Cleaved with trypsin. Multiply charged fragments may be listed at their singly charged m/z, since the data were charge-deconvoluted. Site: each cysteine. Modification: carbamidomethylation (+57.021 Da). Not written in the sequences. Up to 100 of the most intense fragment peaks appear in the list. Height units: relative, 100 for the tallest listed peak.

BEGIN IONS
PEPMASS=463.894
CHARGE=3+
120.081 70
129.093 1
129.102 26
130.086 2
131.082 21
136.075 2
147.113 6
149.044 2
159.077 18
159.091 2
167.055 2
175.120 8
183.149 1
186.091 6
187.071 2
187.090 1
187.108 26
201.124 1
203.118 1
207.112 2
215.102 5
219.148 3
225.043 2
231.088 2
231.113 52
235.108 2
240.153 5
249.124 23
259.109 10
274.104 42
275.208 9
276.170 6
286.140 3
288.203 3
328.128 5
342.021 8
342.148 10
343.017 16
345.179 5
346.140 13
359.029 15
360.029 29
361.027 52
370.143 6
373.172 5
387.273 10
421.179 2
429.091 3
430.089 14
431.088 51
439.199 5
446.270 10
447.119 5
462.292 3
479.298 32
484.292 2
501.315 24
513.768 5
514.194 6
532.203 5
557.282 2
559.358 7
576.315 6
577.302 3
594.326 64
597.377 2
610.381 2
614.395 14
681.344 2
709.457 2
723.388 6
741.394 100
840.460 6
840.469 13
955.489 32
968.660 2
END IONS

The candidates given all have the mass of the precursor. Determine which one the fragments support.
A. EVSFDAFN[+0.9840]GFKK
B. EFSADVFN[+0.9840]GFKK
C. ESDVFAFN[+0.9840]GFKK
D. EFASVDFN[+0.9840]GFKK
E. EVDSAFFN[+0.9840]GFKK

Choice B (EFSADVFN[+0.9840]GFKK).

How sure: 99%
Marked peaks:
- imm F, 120.081
- y1-H2O, 129.102
- y1-NH3, 130.086
- y1, 147.113
- y4^2, 240.153
- a2, 249.124
- b2-H2O, 259.109
- internal SAD, 274.104
- y2, 275.208
- internal ADV, 286.140
- b3-H2O, 346.140
- internal SADV, 373.172
- y4, 479.298
- y9^2, 513.768
- b5-H2O, 532.203
- y10^2, 557.282
- y5-NH3, 577.302
- y5, 594.326
- y6, 741.394
- y7, 840.460
- y8, 955.489